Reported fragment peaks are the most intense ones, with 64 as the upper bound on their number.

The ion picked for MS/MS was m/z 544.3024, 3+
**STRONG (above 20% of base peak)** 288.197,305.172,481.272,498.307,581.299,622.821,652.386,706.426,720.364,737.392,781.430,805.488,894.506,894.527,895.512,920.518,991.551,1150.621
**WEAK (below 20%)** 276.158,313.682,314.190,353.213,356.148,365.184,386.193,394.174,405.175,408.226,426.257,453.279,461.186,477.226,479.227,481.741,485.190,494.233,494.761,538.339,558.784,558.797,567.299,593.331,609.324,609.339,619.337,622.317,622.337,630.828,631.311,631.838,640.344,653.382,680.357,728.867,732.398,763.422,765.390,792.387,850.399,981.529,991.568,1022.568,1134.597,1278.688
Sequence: PAALQQQLENIHLR (secure)
Mods: none; Molecular formula: C71H119N23O21; Calculated mass: 1629.8951 Da; Share of listed intensity explained: 45%; Bond coverage: 8 of 13; Protein: COMM domain-containing protein 10 (COMMD10, Q9Y6G5); Protein positions: 89-102; Protein's organism: Homo sapiens; Residues the ladder does not order: P1-L4, I11-H12, L13-R14
Peaks accounted for: y2 = 288.197 | b4 = 353.213 | y3-NH3 = 408.226 | a5 = 453.279 | b5 = 481.272 | internal-ENIH = 494.233 | y4 = 538.339 | y9-NH3^2 = 567.299 | b6 = 609.339 | y10-H2O^2 = 630.828 | y5 = 652.386 | b7-NH3 = 720.364 | b7 = 737.392 | y6-H2O = 763.422 | y6 = 781.430 | y7 = 894.506 | y7 isotope = 895.512 | y8 = 1022.568 | y9 = 1150.621 | y10 = 1278.688

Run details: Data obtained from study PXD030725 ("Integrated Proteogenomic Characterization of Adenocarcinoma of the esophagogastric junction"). Taxonomy: Homo sapiens. Experimental condition: material: esophagogastric junction tissue. Protein cleavage by trypsin. Data acquired on autoflex.